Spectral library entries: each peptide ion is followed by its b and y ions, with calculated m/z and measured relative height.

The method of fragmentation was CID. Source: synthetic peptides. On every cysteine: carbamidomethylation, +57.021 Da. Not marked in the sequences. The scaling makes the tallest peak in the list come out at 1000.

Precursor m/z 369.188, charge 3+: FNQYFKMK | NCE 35
* '139.580' '1' y2²⁺
* '147.113' '40' y1
* '203.628' '13' y3²⁺
* '262.119' '91' b2
* '277.162' '27' y4²⁺
* '278.153' '59' y2
* '358.694' '51' y5²⁺
* '390.177' '22' b3
* '406.248' '51' y3
* '414.706' '82' b6²⁺
* '422.723' '309' y6²⁺
* '479.744' '1000' y7²⁺
* '480.226' '478' b7²⁺
* '553.241' '70' b4
* '553.317' '70' y4
* '700.309' '9' b5
* '716.380' '42' y5
* '828.404' '11' b6
* '844.439' '1' y6

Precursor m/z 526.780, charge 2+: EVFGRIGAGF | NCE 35
* '166.086' '141' y1
* '223.108' '366' y2
* '229.118' '112' b2
* '294.145' '92' y3
* '295.158' '13' b5²⁺
* '310.679' '2' y6²⁺
* '339.190' '11' y7²⁺
* '351.166' '283' y4
* '376.187' '26' b3
* '380.211' '6' b7²⁺
* '412.724' '1000' y8²⁺
* '433.208' '7' b4
* '444.240' '112' b9²⁺
* '462.259' '17' y9²⁺
* '464.250' '220' y5
* '589.309' '39' b5
* '620.352' '66' y6
* '677.373' '372' y7
* '702.393' '50' b6
* '759.415' '32' b7
* '824.441' '441' y8
* '830.452' '74' b8
* '887.473' '38' b9
* '923.510' '3' y9

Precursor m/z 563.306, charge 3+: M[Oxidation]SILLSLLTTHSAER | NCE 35
* '175.119' '26' y1
* '188.103' '1' y3²⁺
* '235.075' '112' b2
* '300.148' '34' y5²⁺
* '304.162' '11' y2
* '348.159' '235' b3
* '350.672' '41' y6²⁺
* '375.199' '25' y3
* '401.196' '152' y7²⁺
* '457.738' '181' y8²⁺
* '461.243' '55' b4
* '462.231' '96' y4
* '514.280' '130' y9²⁺
* '574.327' '13' b5
* '599.290' '83' y5
* '613.844' '11' b11²⁺
* '614.338' '576' y11²⁺
* '657.360' '18' b12²⁺
* '661.359' '64' b6
* '670.880' '1000' y12²⁺
* '700.337' '82' y6
* '727.422' '725' y13²⁺
* '757.400' '35' b14²⁺
* '770.938' '132' y14²⁺
* '774.443' '17' b7
* '801.385' '113' y7
* '887.527' '11' b8
* '914.469' '49' y8
* '988.575' '3' b9
* '1027.553' '6' y9
* '1089.622' '1' b10
* '1114.585' '8' y10
* '1227.669' '1' y11

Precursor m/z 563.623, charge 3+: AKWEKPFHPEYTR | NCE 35
* '175.119' '13' y1
* '193.613' '1' b3²⁺
* '200.139' '57' b2
* '220.119' '1' y3²⁺
* '258.134' '7' b4²⁺
* '276.167' '10' y2
* '284.640' '3' y4²⁺
* '322.182' '5' b5²⁺
* '333.166' '129' y5²⁺
* '370.708' '4' b6²⁺
* '386.219' '43' b3
* '401.696' '29' y6²⁺
* '439.230' '59' y3
* '444.242' '17' b7²⁺
* '475.230' '9' y7²⁺
* '512.772' '109' b8²⁺
* '515.261' '36' b4
* '523.756' '118' y8²⁺
* '568.273' '19' y4
* '587.804' '105' y9²⁺
* '625.819' '9' b10²⁺
* '643.356' '93' b5
* '652.325' '118' y10²⁺
* '665.325' '283' y5
* '707.351' '16' b11²⁺
* '740.409' '4' b6
* '745.365' '1000' y11²⁺
* '757.875' '8' b12²⁺
* '802.384' '25' y6
* '809.412' '7' y12²⁺
* '887.477' '10' b7
* '949.453' '10' y7
* '1024.536' '48' b8
* '1046.505' '71' y8
* '1174.600' '4' y9
* '1303.643' '1' y10

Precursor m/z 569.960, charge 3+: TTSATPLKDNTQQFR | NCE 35
* '175.119' '29' y1
* '203.103' '98' b2
* '290.135' '11' b3
* '322.187' '12' y2
* '340.180' '9' y5²⁺
* '361.172' '20' b4
* '397.201' '4' y6²⁺
* '450.246' '38' y3
* '458.243' '4' b9²⁺
* '462.219' '46' b5
* '515.264' '10' b10²⁺
* '518.762' '13' y8²⁺
* '575.304' '2' y9²⁺
* '578.305' '34' y4
* '623.831' '296' y10²⁺
* '629.817' '13' b12²⁺
* '672.356' '2' b7
* '674.354' '167' y11²⁺
* '679.352' '15' y5
* '693.847' '14' b13²⁺
* '709.873' '159' y12²⁺
* '753.389' '1000' y13²⁺
* '767.381' '16' b14²⁺
* '793.395' '5' y6
* '800.451' '5' b8
* '908.422' '6' y7
* '915.478' '3' b9
* '1029.521' '5' b10
* '1036.517' '1' y8
* '1130.569' '2' b11
* '1149.601' '1' y9
* '1246.654' '1' y10
* '1258.627' '1' b12

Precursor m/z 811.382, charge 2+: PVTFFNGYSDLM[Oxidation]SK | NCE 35
* '234.145' '20' y2
* '298.176' '148' b3
* '381.180' '98' y3
* '430.197' '72' y7²⁺
* '445.245' '146' b4
* '494.264' '282' y4
* '589.263' '58' y10²⁺
* '592.313' '192' b5
* '609.291' '193' y5
* '662.798' '46' y11²⁺
* '696.323' '599' y6
* '706.356' '229' b6
* '713.321' '253' y12²⁺
* '762.856' '65' y13²⁺
* '763.377' '64' b7
* '859.387' '253' y7
* '916.408' '866' y8
* '926.441' '107' b8
* '1013.473' '133' b9
* '1030.451' '1000' y9
* '1128.500' '245' b10
* '1177.519' '838' y10
* '1241.584' '68' b11
* '1324.588' '429' y11
* '1388.619' '74' b12
* '1425.635' '767' y12
* '1475.651' '38' b13
* '1524.704' '20' y13

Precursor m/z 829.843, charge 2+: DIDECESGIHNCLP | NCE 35
* '344.145' '8' b3
* '389.185' '3' y3
* '449.216' '1' y8²⁺
* '473.188' '11' b4
* '503.228' '5' y4
* '578.732' '3' b10²⁺
* '593.753' '5' y10²⁺
* '633.218' '14' b5
* '635.754' '11' b11²⁺
* '640.287' '67' y5
* '658.274' '47' y11²⁺
* '715.769' '317' b12²⁺
* '715.787' '317' y12²⁺
* '753.371' '13' y6
* '762.261' '19' b6
* '772.311' '1000' b13²⁺
* '772.329' '1000' y13²⁺
* '810.393' '28' y7
* '849.293' '11' b7
* '897.425' '34' y8
* '906.315' '9' b8
* '1019.399' '45' b9
* '1026.467' '14' y9
* '1156.458' '16' b10
* '1186.498' '24' y10
* '1270.500' '7' b11
* '1315.541' '11' y11
* '1430.531' '36' b12
* '1430.568' '36' y12
* '1543.615' '68' b13
* '1543.652' '68' y13

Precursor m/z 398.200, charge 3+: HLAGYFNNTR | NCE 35
* '126.079' '1' b2²⁺
* '175.119' '19' y1
* '195.608' '5' y3²⁺
* '251.150' '11' b2
* '252.630' '146' y4²⁺
* '271.640' '43' b5²⁺
* '276.167' '83' y2
* '322.187' '8' b3
* '326.164' '328' y5²⁺
* '345.174' '420' b6²⁺
* '379.209' '116' b4
* '390.210' '314' y3
* '402.195' '16' b7²⁺
* '407.696' '5' y6²⁺
* '459.217' '113' b8²⁺
* '504.252' '598' y4
* '509.741' '15' b9²⁺
* '528.267' '1' y9²⁺
* '542.272' '1000' b5
* '651.321' '48' y5
* '689.341' '147' b6
* '803.383' '9' b7
* '917.426' '1' b8